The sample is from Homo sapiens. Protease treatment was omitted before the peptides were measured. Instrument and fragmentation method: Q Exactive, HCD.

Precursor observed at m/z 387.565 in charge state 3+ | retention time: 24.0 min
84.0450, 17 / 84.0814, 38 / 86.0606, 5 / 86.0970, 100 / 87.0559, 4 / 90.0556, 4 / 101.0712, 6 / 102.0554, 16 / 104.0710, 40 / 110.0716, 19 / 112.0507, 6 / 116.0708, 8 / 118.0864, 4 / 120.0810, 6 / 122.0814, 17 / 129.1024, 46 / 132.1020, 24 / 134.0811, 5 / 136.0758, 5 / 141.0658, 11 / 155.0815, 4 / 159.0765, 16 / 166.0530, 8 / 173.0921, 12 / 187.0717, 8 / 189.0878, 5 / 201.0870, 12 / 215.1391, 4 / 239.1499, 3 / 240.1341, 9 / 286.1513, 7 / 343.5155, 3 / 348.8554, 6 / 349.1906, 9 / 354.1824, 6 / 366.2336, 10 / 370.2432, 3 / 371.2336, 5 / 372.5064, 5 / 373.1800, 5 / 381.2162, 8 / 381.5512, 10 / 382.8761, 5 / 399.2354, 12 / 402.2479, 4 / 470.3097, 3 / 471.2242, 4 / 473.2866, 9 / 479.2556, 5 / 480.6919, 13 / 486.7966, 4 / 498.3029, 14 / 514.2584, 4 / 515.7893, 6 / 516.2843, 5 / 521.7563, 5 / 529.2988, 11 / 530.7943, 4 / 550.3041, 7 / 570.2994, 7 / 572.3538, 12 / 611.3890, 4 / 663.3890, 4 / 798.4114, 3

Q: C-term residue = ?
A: The residue is methionine (M).

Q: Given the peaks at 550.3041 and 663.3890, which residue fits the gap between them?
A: A gap of 113.0849 fits leucine or isoleucine (L/I), residue mass 113.0841.

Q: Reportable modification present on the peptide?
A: Yes, list oxidation on M9.

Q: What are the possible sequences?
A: RELVLKQKM[Oxidation] (99%)

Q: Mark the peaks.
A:
ion	m/z
immonium E-H2O	84.05
immonium K-NH3	84.08
immonium L/I	86.10
immonium Q	101.07
immonium E	102.06
y1	166.05
b2	286.15
p-CH4SO+++	366.23
b6++	370.24
b3	399.24
a4	470.31
b4	498.30
y4	550.30
b5	611.39
y5	663.39

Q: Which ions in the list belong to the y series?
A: y1, y4 and y5.

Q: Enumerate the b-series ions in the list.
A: b2, b3, b4, b5 and b6.

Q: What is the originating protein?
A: TRAF3-interacting JNK-activating modulator (TRAF3IP3, Q9Y228), residues 207 to 215.

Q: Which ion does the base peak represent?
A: Identity of m/z 86.0970: immonium L/I - the immonium ion of leucine or isoleucine.